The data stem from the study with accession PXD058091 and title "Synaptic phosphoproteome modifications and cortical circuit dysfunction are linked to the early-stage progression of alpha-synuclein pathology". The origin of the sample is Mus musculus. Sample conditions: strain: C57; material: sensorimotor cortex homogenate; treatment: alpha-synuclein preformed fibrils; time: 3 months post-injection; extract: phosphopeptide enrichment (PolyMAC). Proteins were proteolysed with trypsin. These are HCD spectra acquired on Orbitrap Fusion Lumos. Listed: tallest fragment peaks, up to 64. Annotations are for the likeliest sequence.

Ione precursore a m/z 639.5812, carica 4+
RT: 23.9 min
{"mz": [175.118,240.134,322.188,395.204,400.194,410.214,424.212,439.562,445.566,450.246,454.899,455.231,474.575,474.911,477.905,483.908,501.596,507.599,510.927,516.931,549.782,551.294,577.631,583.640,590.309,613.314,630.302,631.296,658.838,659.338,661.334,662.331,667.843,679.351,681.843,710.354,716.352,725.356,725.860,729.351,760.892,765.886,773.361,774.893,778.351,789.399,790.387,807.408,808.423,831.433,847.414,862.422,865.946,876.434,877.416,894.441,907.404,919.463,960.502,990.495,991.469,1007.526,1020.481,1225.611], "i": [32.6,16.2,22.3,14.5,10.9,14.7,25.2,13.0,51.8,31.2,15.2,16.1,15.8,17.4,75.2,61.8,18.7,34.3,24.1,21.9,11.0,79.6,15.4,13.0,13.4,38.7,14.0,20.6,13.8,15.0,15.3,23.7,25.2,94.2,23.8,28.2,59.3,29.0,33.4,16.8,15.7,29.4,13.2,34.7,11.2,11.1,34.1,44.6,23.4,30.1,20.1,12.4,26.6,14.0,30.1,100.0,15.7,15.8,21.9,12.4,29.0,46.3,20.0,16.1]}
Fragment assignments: [(175.12, "y1"), (322.19, "y2"), (395.20, "y6-18^2"), (400.19, "b3"), (424.21, "b7^2"), (450.25, "y3"), (454.90, "b11^3"), (455.23, "b11^3 M+1"), (483.91, "b12^3"), (516.93, "b13^3"), (551.29, "y4"), (583.64, "b15^3"), (613.31, "b10^2"), (661.33, "y5-18"), (662.33, "y5-17"), (679.35, "y5"), (681.84, "b11^2"), (710.35, "b6"), (716.35, "b12-18^2"), (725.36, "b12^2"), (725.86, "b12^2 M+1"), (765.89, "b13-18^2"), (774.89, "b13^2"), (789.40, "y6-18"), (790.39, "y6-17"), (807.41, "y6"), (831.43, "b14^2"), (847.41, "b7"), (865.95, "b15-18^2"), (876.43, "y7-18"), (877.42, "y7-17"), (894.44, "y7"), (960.50, "b8"), (990.50, "y8-17"), (1007.53, "y8"), (1225.61, "b10")]
Top candidate: DQRPVNHLHQHSVLSQQTQFR (very high, 99%)
Formula: C109H171N39O33
Precursor mass error: +2.2 ppm
Intensity explained: 67%
Bond coverage: 15 of 20
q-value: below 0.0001
Protein: Rho GTPase-activating protein 21 (Arhgap21, Q6DFV3)
Location: 642-662
Organism: Mus musculus
Residues whose order the peaks leave open: D1-R3, P4-N6, H9-Q10